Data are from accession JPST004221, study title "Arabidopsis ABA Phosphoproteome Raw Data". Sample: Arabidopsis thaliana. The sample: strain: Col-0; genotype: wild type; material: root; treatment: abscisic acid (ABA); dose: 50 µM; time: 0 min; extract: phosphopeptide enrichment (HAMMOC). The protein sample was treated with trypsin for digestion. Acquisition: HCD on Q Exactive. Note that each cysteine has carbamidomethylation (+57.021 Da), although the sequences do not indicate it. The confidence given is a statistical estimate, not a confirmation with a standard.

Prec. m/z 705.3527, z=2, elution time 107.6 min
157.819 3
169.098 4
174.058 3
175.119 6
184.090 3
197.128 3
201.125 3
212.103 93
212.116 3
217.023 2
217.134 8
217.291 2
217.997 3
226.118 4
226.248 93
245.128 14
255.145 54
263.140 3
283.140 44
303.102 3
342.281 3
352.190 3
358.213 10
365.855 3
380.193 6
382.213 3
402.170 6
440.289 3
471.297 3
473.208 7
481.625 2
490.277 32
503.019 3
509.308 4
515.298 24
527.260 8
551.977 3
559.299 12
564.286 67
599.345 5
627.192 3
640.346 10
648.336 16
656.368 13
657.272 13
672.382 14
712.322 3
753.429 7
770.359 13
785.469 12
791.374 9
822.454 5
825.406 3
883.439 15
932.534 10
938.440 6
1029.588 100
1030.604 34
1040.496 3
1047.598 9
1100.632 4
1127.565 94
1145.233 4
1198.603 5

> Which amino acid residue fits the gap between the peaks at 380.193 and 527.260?
Delta = 147.067; match: phenylalanine (F) (residue mass 147.068).

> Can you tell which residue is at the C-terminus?
R, arginine.

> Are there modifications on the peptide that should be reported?
Yes, report phosphorylation on S9.

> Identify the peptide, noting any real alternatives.
GGPAPFLLS[Phospho]PAFR, probability 99%

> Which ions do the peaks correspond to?
175.119: y(1)+
490.277: y(4)+
657.272: y(5)+
770.359: y(6)+
883.439: y(7)+
1127.565: y(9)+
564.286: y(9)++
1198.603: y(10)+
648.336: y(11)++
212.103: b(3)+
283.140: b(4)+
380.193: b(5)+
527.260: b(6)+
640.346: b(7)+
753.429: b(8)+
559.299: y(5)-H3PO4+
672.382: y(6)-H3PO4+
785.469: y(7)-H3PO4+
932.534: y(8)-H3PO4+
1029.588: y(9)-H3PO4+
515.298: y(9)-H3PO4++
1100.632: y(10)-H3PO4+
599.345: y(11)-H3PO4++
822.454: b(9)-H3PO4+
255.145: a(4)+
656.368: precursor-H3PO4++
169.098: internal-PA
217.134: internal-PF-CO
226.118: internal-GPA
245.128: internal-PF
358.213: internal-PFL
471.297: internal-PFLL

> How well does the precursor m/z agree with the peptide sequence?
That is an error of +0.3 ppm, since the calculated m/z is 705.3525.